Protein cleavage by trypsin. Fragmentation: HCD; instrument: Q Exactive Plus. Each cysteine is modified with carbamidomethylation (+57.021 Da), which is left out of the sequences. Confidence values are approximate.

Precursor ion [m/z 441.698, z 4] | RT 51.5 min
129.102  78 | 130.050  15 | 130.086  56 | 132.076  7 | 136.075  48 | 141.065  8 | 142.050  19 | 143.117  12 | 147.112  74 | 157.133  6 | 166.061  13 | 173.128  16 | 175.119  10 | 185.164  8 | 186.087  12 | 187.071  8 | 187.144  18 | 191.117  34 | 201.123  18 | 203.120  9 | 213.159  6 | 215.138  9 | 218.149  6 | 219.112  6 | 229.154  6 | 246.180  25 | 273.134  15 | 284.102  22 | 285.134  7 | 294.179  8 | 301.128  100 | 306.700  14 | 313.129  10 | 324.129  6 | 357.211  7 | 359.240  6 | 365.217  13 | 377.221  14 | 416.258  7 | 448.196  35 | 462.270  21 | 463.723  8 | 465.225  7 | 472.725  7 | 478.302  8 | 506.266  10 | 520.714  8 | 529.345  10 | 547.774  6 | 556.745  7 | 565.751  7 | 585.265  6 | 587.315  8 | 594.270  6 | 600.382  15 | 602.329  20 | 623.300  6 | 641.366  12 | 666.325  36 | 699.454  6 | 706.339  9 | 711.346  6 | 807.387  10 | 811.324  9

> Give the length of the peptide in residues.
A total of 15 residues.

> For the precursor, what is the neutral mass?
1762.763 Da, obtained as 4 × (m/z − 1.00728).

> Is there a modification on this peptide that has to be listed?
No, none to report.

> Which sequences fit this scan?
1) YHFEGGEHTAEEMVK (almost certain)

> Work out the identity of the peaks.
y1-18 129.102, y1-17 130.086, imm. Y 136.075, y1 147.112, int(EG) 187.071, y2-17 229.154, y2 246.180, a2 273.134, int(HF) 285.134, b2 301.128, int(GEH) 324.129, y3 377.221, b3 448.196, y8-18(2+) 463.723, y8(2+) 472.725, y4 506.266, b9-18(2+) 520.714, y11-18(2+) 585.265, y11(2+) 594.270, y6 706.339, y7 807.387